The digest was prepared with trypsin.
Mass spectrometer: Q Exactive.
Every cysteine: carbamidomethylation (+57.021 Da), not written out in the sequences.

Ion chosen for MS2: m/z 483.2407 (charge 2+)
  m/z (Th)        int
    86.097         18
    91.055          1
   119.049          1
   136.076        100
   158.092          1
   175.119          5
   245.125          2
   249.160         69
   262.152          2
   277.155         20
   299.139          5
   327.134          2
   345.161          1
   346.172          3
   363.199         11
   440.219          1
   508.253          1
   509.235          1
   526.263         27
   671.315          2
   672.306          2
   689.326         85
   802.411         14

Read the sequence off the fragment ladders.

With a charge of 2+, the precursor at m/z 483.2407 amounts to 964.467 Da as a neutral molecule.

y-ion series, C-terminus onward, starting at 19.018 (water plus a proton):
y1 175.119: +156.101 = R
y2 262.152: +87.033 = S
y3 363.199: +101.047 = T
y4 526.263: +163.064 = Y
y5 689.326: +163.063 = Y
y6 802.411: +113.085 = L/I
Step from the last y ion to MH+: 163.06 = Y

The b ladder begins at 1.007 (a proton) and is read from the N-terminus:
b2 277.155: +276.148 = tentatively L/I + Y, order unknown
b3 440.219: +163.064 = Y

Calculated mass 964.465 Da; matched peptide YLYYTSR. The mass differences alone cannot distinguish L from I.

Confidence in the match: 0.99
Ion assignments: y(1) (175.119) | y(2) (262.152) | y(3) (363.199) | y(4) (526.263) | y(5) (689.326) | y(6) (802.411) | b(2) (277.155) | b(3) (440.219) | y(1)-NH3 (158.092) | y(2)-NH3 (245.125) | y(3)-NH3 (346.172) | y(4)-H2O (508.253) | y(4)-NH3 (509.235) | y(5)-H2O (671.315) | y(5)-NH3 (672.306) | a(2) (249.160) | internal YY-CO (299.139) | internal YY (327.134) | immonium L/I (86.097) | immonium Y (136.076)